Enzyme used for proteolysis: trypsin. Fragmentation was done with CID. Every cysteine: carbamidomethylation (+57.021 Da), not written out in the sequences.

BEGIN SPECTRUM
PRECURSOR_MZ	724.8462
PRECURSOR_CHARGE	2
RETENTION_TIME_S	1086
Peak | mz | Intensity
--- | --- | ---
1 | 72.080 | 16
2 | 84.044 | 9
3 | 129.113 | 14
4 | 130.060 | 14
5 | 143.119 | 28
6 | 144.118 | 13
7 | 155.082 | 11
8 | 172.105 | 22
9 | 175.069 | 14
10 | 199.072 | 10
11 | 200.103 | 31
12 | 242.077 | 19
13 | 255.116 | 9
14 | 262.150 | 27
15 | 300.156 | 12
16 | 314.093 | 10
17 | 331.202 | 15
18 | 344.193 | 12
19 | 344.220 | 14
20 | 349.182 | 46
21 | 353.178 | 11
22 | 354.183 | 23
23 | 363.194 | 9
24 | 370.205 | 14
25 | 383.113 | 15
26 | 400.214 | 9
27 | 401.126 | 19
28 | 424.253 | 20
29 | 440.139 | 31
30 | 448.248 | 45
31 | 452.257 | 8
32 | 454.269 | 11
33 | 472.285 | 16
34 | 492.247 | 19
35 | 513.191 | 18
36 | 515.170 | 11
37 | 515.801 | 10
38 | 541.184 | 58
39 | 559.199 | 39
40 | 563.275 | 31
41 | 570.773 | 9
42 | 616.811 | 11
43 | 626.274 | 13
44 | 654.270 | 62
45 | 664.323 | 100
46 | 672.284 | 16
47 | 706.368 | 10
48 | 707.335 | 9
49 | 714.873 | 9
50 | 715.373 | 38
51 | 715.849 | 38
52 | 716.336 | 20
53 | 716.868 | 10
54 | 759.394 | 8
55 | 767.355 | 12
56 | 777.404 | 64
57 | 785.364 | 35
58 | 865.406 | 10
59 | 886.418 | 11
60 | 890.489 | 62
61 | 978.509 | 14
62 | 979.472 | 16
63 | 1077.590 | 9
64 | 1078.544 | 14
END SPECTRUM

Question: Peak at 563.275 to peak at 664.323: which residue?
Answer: The gap equals 101.048 and corresponds to threonine (T), which has a residue mass of 101.048.

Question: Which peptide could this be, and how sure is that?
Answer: (-17.03)-QSDSGTLITDVSSR (prob. 0.99)

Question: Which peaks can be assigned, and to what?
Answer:
immonium V	72.080
a1	84.044
immonium R	129.113
internal SS	175.069
b2	199.072
y2	262.150
b3	314.093
y3	349.182
b4-H2O	383.113
b4	401.126
b5-H2O	440.139
y4	448.248
b6-H2O	541.184
b6	559.199
y5	563.275
y12-H2O(2+)	616.811
b7-H2O	654.270
y6	664.323
b7	672.284
prec-H2O(2+)	715.849
prec-NH3(2+)	716.336
y7-H2O	759.394
b8-H2O	767.355
y7	777.404
b8	785.364
b9	886.418
y8	890.489

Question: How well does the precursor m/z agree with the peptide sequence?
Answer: theoretical_mz=724.8468; error=-0.8 ppm.